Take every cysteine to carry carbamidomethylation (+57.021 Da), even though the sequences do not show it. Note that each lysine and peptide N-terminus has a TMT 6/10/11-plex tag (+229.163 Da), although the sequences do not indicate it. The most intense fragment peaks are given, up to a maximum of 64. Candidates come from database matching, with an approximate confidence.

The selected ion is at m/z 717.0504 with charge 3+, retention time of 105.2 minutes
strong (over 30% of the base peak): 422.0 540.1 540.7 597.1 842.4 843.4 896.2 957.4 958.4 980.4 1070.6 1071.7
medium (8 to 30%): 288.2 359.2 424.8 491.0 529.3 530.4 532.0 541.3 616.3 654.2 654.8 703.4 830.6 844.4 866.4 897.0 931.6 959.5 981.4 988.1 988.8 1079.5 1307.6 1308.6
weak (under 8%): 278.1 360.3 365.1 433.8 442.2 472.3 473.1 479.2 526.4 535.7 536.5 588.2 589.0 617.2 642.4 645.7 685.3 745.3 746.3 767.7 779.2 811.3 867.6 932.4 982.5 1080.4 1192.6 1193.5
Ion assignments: 288.2 (y2), 359.2 (y3), 360.3 (y3+i), 422.0 (y8²⁺), 472.3 (y4), 479.2 (y9²⁺), 529.3 (y5 or b3), 535.7 (y10²⁺), 597.1 (b9²⁺), 616.3 (y6 or b4), 642.4 (y12²⁺), 654.2 (b10²⁺), 685.3 (b5-H2O), 703.4 (b5), 745.3 (y7), 830.6 (b14-H2O²⁺), 842.4 (y8), 843.4 (y8+i), 866.4 (b6), 896.2 (b15²⁺), 931.6 (b16²⁺), 957.4 (y9), 958.4 (y9+i), 980.4 (b7), 981.4 (b7+i), 988.1 (b17²⁺), 1070.6 (y10), 1071.7 (y10+i), 1079.5 (b8), 1080.4 (b8+i), 1192.6 (b9), 1307.6 (b10), 1308.6 (b10+i)
Best match: DIASSYNVLDPESGIALR
Posterior probability: 99%
Other candidates: none
Mods: only the fixed ones
Chemical formula: C91[13C]4H154N23[15N]O32
Theoretical neutral mass: 2148.1266 Da
Matched intensity: 65%
Bond coverage: 11 of 17
Protein match: thioredoxin-dependent peroxiredoxin (PCC_0046, B1X3I7)
Residues: 109-126
Measured neutral mass: 2148.129 Da
Order taken from the database: D1-S5, E12-G14

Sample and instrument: The sample under study is from Paulinella chromatophora. Spatial proteomics (LOPIT-DC) of the amoeba Paulinella chromatophora to map protein localisation, including the recently acquired photosynthetic chromatophore organelle. Four independent cultures were lysed and fractionated by differential ultracentrifugation into 10 fractions plus whole cell lysate, which were TMT-labelled and pooled per replicate. Sample conditions: material: cells; channels: 10 differential centrifugation fractions plus whole cell lysate. Proteins were proteolysed with trypsin. How were the spectra acquired? On Orbitrap Fusion Lumos, using CID. Fragment masses are of low resolution, good to about 0.5 m/z.